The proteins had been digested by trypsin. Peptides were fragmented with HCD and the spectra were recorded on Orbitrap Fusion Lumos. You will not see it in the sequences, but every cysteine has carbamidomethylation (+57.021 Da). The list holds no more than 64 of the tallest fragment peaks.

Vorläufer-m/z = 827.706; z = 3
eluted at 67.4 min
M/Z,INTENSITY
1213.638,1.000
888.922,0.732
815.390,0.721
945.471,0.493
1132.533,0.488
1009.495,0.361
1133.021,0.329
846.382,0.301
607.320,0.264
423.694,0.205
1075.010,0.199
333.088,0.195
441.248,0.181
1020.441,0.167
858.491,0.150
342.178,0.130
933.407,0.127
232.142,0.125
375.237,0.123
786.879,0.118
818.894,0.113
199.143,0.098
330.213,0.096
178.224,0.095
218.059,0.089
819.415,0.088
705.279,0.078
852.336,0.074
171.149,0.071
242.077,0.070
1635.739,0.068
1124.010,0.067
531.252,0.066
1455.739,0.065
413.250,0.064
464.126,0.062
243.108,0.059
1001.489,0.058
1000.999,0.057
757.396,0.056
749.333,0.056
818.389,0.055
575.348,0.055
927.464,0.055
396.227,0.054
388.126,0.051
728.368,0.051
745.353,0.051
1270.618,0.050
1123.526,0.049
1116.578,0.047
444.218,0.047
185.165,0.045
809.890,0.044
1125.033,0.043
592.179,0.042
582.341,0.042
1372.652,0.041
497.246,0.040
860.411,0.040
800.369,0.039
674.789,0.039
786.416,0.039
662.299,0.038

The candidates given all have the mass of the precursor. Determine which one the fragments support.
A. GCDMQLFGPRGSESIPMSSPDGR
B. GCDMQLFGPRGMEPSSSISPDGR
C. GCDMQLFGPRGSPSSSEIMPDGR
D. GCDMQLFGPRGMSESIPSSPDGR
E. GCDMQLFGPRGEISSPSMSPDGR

Candidate E, GCDMQLFGPRGEISSPSMSPDGR. Count of matched b and y ions: 20 for A, 17 for B, 15 for C, 16 for D and 24 for E.

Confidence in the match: very high
Ions assigned: 888.922 is y(17)²⁺ | 815.390 is y(16)²⁺ | 945.471 is y(18)²⁺ | 1132.533 is y(21)²⁺ | 1009.495 is y(19)²⁺ | 846.382 is y(8) | 423.694 is y(8)²⁺ | 1075.010 is y(20)²⁺ | 333.088 is b(3) | 1020.441 is y(10) | 933.407 is y(9) | 232.142 is y(2) | 786.879 is y(15)²⁺ | 218.059 is b(2) | 705.279 is b(6) | 852.336 is b(7) | 1635.739 is b(15) | 1124.010 is y(21)-NH3²⁺ | 531.252 is y(5) | 464.126 is b(4) | 749.333 is y(7) | 1123.526 is y(21)-H2O²⁺ | 444.218 is y(4) | 592.179 is b(5) | 674.789 is b(12)²⁺ | 662.299 is y(6)
Likely interfering peptide: VVGGQPGNSPWTVSLR/2 at m/z 827.44, with 199.143 is b(2) | 375.237 is y(3) | 441.248 is b(5) | 858.491 is y(7) | 1116.578 is y(10) | 1213.638 is y(11) | 1455.739 is y(14)